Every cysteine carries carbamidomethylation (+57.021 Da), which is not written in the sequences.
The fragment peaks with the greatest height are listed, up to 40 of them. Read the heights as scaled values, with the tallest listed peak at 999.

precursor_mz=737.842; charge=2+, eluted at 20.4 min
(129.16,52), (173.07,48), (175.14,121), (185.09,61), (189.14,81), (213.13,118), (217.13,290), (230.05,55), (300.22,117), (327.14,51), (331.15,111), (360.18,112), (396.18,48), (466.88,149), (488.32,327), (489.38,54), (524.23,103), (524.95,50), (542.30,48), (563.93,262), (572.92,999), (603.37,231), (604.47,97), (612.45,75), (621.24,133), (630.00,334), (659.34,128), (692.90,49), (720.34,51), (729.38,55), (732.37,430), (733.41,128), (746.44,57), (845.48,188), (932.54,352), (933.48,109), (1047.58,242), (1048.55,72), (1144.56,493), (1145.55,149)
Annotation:
y1: 175.14
a2: 189.14
b2: 217.13
b3: 331.15
y3: 360.18
y8++: 466.88
y4: 488.32
y4 isotope: 489.38
y9++: 524.23
y10-H2O++: 563.93
y10++: 572.92
y5: 603.37
y5 isotope: 604.47
y11++: 630.00
y6: 732.37
y6 isotope: 733.41
y7: 845.48
y8: 932.54
y8 isotope: 933.48
y9: 1047.58
y9 isotope: 1048.55
y10: 1144.56
y10 isotope: 1145.55
Top candidate: TDNPDSIEDKNAR
Confidence in the match: very high, 99%
Formula: C58H95N19O26 | Monoisotopic mass: 1473.6696 Da | Bond coverage: 10 of 12 | Source protein: Multifunctional 2-oxoglutarate metabolism enzyme (kgd, A0R2B1) | Residues: 357-369 | Order not fixed by the main ion series: T1-D2, N11-A12

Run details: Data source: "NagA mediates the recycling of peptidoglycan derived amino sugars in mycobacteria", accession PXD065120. Source species: Mycolicibacterium smegmatis. The sample: material: whole cells; medium: Middlebrook 7H9; time: mid-exponential phase (OD600 0.8); genotype: nagA deletion mutant. Proteolytic enzyme: trypsin. What were the spectra measured on? Orbitrap Fusion. Low-resolution MS/MS; allow 0.5 m/z on fragment masses.